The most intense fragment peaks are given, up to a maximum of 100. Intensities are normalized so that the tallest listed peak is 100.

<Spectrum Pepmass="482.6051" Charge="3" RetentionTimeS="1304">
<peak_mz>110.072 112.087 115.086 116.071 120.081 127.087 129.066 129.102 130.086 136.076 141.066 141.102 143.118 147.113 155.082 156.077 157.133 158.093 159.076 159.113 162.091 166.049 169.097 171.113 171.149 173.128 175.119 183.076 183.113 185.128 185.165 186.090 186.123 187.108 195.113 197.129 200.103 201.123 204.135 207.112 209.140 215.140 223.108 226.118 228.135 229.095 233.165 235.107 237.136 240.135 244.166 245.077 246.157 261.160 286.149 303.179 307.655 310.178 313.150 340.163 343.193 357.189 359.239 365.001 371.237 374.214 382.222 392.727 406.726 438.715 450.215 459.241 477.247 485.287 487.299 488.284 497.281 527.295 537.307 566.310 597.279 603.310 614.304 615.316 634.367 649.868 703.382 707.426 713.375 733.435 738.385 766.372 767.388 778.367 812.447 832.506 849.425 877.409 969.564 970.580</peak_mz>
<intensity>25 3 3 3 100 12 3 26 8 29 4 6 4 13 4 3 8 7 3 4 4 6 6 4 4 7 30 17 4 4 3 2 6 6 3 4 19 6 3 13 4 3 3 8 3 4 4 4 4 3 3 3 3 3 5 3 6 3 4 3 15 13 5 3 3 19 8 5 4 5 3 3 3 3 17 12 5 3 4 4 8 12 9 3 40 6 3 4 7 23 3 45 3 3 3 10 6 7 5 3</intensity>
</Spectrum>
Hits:
1. FSGK(cam)HVVFIAQR (prob. 70%)
Neutral mass: 1444.793 Da
Peak identities:
110.072,immonium H
112.087,immonium R-NH3
120.081,immonium F
157.133,int. IA-CO
158.093,y1-NH3
175.119,y1
185.128,int. IA
200.103,int. AQ
207.112,a2
209.140,int. HV-CO
233.165,int. FI-CO
235.107,b2
237.136,int. HV
261.160,int. FI
286.149,y2-NH3
303.179,y2
307.655,b5 2+
357.189,b6 2+
374.214,y3
406.726,b7 2+
459.241,b4-H2O
477.247,b4
485.287,y8 2+
487.299,y4
597.279,b5-NH3
614.304,b5
634.367,y5
649.868,y11 2+
713.375,b6
733.435,y6
812.447,b7
832.506,y7
969.564,y8

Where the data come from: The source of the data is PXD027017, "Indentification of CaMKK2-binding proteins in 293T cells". The sample analysed here came from Homo sapiens. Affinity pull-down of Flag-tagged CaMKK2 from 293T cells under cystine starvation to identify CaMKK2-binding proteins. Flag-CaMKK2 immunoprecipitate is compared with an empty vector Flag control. Proteolytic enzyme: trypsin. Data were collected with HCD fragmentation on Q Exactive.